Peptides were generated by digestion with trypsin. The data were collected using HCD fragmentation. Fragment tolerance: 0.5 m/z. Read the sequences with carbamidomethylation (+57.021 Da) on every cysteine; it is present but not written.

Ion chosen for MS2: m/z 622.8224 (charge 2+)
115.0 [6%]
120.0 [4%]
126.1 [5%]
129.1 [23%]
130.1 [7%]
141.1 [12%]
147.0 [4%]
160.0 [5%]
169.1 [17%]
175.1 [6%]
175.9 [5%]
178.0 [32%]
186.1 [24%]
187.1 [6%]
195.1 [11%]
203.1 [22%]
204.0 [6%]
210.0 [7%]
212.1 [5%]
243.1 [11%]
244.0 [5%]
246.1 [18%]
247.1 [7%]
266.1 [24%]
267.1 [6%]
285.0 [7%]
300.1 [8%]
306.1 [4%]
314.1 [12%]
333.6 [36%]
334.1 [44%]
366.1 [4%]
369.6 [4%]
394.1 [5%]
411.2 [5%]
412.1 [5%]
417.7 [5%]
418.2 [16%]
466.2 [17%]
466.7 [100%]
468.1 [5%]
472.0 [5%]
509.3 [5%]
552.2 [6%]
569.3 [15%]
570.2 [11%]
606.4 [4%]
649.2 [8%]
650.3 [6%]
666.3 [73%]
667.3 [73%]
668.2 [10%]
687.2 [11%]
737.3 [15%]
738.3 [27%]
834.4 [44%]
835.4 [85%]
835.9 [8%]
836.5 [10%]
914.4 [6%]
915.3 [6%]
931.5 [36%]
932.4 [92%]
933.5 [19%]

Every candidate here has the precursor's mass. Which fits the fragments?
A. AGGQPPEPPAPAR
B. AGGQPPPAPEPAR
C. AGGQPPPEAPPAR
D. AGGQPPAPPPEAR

Best fit: D

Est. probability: 99%
Explained peaks: b2 = 129.1; b3-17 = 169.1; y1 = 175.1; b3 = 186.1; y2 = 246.1; b4 = 314.1; y6^2+ = 334.1; b5-17 = 394.1; b5 = 411.2; y8^2+ = 418.2; y9^2+ = 466.7; y5-17 = 552.2; y5 = 569.3; y6-17 = 649.2; y6 = 666.3; y7 = 737.3; y8 = 834.4; y9-17 = 914.4; y9 = 931.5